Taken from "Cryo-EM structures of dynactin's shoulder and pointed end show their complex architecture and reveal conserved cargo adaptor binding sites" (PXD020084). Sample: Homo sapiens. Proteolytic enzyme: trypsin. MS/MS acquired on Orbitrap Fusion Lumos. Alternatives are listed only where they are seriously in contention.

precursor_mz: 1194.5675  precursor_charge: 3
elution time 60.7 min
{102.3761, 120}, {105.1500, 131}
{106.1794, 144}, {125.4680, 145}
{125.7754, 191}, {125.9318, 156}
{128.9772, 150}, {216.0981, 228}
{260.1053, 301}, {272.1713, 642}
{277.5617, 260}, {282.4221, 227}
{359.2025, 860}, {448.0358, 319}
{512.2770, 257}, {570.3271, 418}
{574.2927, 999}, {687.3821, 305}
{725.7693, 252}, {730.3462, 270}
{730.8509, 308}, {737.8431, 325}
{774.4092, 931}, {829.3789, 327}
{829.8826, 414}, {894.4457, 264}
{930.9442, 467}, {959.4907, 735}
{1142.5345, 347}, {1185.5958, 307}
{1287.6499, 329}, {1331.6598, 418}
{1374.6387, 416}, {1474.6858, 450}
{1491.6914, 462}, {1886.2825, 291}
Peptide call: LPPYVSN[Deamidated]MDRLGDSELAMVC[Carbamidomethyl]SQRNASLSQSPR with an M+2 precursor
Posterior probability: 70%
Runners-up: LPPYVSNMDRLGDSELAMVC[Carbamidomethyl]SQRNASLSQSPR with an M+3 precursor (15%); LPPYVSNMDRLGDSELAMVC[Carbamidomethyl]SQ[Deamidated]RNASLSQSPR with an M+2 precursor (5%)
Either deamidation, or the instrument picked a heavier isotope.
From protein: WD repeat-containing protein 91 (WDR91, A4D1P6)
Position in protein: 227-258
Neutral mass: 3580.681 Da (M+2 peak)
Peak annotations, assuming the first:
int. SQ 216.0981
int. VC[Carbamidomethyl] 260.1053
y2 272.1713
y3 359.2025
b5 570.3271
y5 574.2927
y6 687.3821
b13++ 730.3462
b13++ isotope 730.8509
y7 774.4092
b15-H2O++ 829.3789
b15-H2O++ isotope 829.8826
y9 959.4907